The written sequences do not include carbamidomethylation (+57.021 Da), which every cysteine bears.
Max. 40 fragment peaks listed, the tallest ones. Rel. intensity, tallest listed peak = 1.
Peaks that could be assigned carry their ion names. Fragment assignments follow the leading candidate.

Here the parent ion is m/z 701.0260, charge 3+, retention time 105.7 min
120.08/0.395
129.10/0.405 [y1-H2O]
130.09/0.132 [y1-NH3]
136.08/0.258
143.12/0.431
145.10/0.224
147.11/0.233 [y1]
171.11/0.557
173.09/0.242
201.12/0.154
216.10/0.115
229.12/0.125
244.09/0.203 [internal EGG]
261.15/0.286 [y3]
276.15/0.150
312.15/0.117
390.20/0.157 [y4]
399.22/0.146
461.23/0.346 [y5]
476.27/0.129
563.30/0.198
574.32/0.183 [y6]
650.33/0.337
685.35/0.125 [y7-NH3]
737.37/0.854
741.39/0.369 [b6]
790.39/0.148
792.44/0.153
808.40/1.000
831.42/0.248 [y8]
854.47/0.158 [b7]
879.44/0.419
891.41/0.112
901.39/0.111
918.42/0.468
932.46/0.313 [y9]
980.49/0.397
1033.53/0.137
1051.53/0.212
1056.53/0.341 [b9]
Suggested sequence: KNLQQEISDLTEQIAEGGK
Assignment confidence: 0.99
Alternatives: n/a
Mods: none
Formula: C88H149N25O34
Monoisotopic mass: 2100.0699 Da
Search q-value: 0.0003
Precursor neutral mass: 2100.056 Da
Termini: one end was not made by the enzyme

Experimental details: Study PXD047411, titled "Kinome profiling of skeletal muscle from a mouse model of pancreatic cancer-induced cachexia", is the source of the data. The sample comes from Mus musculus. Sample conditions: strain: C57BL/6J; material: quadriceps muscle; extract: multiplexed kinase inhibitor bead enrichment. The digestion used trypsin. Peptides were fragmented with HCD and the spectra were recorded on Q Exactive HF.